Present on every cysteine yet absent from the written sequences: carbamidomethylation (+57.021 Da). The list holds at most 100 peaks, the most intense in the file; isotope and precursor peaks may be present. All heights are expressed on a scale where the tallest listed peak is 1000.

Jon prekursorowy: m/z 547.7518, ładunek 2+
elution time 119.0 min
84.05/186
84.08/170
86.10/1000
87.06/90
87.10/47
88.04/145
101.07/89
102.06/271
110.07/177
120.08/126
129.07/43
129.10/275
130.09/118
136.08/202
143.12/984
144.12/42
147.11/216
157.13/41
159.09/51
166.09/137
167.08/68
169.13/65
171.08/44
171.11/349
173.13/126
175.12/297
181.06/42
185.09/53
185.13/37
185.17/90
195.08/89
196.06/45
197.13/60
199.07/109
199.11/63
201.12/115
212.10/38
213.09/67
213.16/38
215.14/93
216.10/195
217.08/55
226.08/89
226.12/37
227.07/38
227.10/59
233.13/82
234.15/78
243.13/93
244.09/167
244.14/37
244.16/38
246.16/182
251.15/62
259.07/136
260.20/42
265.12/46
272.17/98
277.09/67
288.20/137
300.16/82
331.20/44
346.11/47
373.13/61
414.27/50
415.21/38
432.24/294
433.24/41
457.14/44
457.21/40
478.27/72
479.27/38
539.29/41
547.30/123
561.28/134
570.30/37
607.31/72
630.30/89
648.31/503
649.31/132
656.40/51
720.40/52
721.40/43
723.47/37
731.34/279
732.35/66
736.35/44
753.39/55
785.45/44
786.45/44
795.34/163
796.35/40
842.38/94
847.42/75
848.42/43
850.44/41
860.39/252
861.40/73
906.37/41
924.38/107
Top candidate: GLEM(ox)SEWAR
Estimated probability: 0.99
Other candidates: none found
Calculated mass: 1093.4862 Da | Mass error: +2.6 ppm | Explained intensity: 49% | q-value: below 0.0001 | Protein: LIM domain-binding protein 3b isoform X1 (ldb3b, A0A8M2B2Z1) | Residues: 235-243
Peaks accounted for:
m/z 84.05: imm. E-H2O
m/z 86.10: imm. L/I
m/z 87.10: imm. L/I isotope
m/z 102.06: imm. E
m/z 143.12: a2
m/z 144.12: a2 isotope
m/z 159.09: imm. W
m/z 171.11: b2
m/z 175.12: y1
m/z 246.16: y2
m/z 300.16: b3
m/z 415.21: y3-NH3
m/z 432.24: y3
m/z 433.24: y3 isotope
m/z 561.28: y4
m/z 630.30: y5-H2O
m/z 648.31: y5
m/z 649.31: y5 isotope
m/z 731.34: y6-CH4SO
m/z 732.35: y6-CH4SO isotope
m/z 795.34: y6
m/z 796.35: y6 isotope
m/z 860.39: y7-CH4SO
m/z 861.40: y7-CH4SO isotope
m/z 906.37: y7-H2O
m/z 924.38: y7

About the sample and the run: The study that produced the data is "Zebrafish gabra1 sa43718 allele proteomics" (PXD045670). The analysed material came from Danio rerio. Recorded for this sample: material: whole brain homogenate. Digested with trypsin. Acquired on Q Exactive.